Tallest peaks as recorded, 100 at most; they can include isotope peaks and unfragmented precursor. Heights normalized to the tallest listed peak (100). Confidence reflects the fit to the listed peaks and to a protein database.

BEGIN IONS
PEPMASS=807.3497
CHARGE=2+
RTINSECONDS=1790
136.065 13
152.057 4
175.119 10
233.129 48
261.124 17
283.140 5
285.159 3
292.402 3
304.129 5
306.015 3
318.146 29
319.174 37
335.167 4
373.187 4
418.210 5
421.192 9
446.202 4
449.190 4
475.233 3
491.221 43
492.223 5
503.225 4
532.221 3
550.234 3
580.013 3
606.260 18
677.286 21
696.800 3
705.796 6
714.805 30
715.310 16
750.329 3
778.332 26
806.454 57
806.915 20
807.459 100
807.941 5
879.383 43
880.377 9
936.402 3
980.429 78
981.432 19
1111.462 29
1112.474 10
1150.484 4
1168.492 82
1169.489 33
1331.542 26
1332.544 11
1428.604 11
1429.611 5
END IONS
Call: GGAPYGMTTTADGDGSR - 99%
Chemical formula: C64H100N20O27S | Monoisotopic mass: 1612.6787 Da | Mass error: +3.8 ppm | Matched intensity: 71% | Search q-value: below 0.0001 | Precursor neutral mass: 1612.685 Da | Residues whose order the peaks leave open: A11-D12, G13-D14, G15-S16
Identified fragments:
y1: 175.12
y3: 319.17
y5: 491.22
y7: 677.29
y8: 778.33
y9: 879.38
y10: 980.43
y11: 1111.46
y12: 1168.49
y13: 1331.54
y14: 1428.60
y14^2+: 714.81
y15^2+: 750.33
b4: 283.14
b5: 446.20
b6: 503.23
y12-18: 1150.48
y14-18^2+: 705.80
a5: 418.21
a6: 475.23
int PY-28: 233.13
int PY: 261.12
int PYG: 318.15
int PYGMT: 550.23
y5 isotope: 492.22
y14^2+ isotope: 715.31
y10 isotope: 981.43
y11 isotope: 1112.47
y12 isotope: 1169.49
y13 isotope: 1332.54
y14 isotope: 1429.61

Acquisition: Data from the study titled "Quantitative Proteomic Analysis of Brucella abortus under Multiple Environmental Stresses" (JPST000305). The biological material was derived from Brucella abortus. Experimental condition: strain: 104-M; material: cells. Proteins were cut into peptides with trypsin. Run on Q Exactive.